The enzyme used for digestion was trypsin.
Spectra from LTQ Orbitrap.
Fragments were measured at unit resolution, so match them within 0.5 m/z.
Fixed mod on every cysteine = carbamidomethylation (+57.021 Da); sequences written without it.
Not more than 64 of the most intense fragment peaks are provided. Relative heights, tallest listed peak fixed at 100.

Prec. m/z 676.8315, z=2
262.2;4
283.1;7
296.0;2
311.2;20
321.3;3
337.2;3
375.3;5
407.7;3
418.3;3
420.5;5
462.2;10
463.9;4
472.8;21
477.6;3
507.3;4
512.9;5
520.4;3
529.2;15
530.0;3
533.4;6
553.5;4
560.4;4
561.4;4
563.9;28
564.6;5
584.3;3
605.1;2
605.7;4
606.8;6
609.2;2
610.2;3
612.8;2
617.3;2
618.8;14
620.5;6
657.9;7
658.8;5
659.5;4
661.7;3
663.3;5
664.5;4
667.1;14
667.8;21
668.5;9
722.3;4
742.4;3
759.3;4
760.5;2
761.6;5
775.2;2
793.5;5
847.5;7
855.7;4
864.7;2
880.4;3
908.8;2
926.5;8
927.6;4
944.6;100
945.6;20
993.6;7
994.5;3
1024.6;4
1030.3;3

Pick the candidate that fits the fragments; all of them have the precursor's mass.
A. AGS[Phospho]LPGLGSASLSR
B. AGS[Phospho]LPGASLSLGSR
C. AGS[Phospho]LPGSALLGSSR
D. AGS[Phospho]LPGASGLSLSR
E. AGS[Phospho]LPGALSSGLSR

Best fit: A
A count of matched b and y ions gives 11 for A, 7 for B, 7 for C, 9 for D and 9 for E.

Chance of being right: 0.99
Annotated peaks: y2 at 262.2, b3 at 296.0, b4-98 at 311.2, y3 at 375.3, y4 at 462.2, y10^2 at 472.8, y11^2 at 529.2, y5 at 533.4, y12-98^2 at 563.9, y6 at 620.5, prec-18^2 at 667.8, b10-98 at 793.5, y9 at 847.5, y10-18 at 926.5, y10-18+i at 927.6, y10 at 944.6, y10+i at 945.6, b12-98 at 993.6, b12-98+i at 994.5